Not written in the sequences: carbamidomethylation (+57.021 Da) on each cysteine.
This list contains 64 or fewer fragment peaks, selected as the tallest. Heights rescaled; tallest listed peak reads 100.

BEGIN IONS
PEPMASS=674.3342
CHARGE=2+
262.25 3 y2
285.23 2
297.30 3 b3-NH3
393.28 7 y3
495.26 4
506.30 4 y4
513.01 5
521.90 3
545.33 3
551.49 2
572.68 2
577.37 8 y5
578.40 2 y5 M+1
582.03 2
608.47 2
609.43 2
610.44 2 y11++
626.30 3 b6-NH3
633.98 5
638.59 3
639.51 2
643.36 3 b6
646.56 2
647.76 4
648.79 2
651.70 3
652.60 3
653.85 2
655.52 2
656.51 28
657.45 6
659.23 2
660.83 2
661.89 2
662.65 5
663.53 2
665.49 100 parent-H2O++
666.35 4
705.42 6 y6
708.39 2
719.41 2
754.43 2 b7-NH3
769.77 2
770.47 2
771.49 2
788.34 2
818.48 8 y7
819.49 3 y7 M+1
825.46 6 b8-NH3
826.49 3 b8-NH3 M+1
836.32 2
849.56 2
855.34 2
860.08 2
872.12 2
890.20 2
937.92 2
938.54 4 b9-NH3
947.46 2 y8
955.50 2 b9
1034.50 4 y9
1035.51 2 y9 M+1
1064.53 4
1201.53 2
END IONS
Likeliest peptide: QGQSELQALMDK
Confidence: 0.99
Mods: none
Elemental formula: C55H94N16O21S
Monoisotopic mass: 1346.6500 Da
Precursor error: +2.8 ppm
Share of listed intensity explained: 57%
Cleavages seen: 9 of 11
Neutral mass: 1346.654 Da
Order taken from the database: G2-Q3, D11-K12

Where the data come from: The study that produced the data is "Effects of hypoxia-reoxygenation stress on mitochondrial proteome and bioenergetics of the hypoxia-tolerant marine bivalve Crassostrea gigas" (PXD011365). The sample originates from Magallana gigas. The sample: material: gill mitochondria; extract: phosphoprotein-enriched mitochondrial proteins. Peptides were produced with trypsin as the protease. Fragment masses are of low resolution, good to about 0.5 m/z.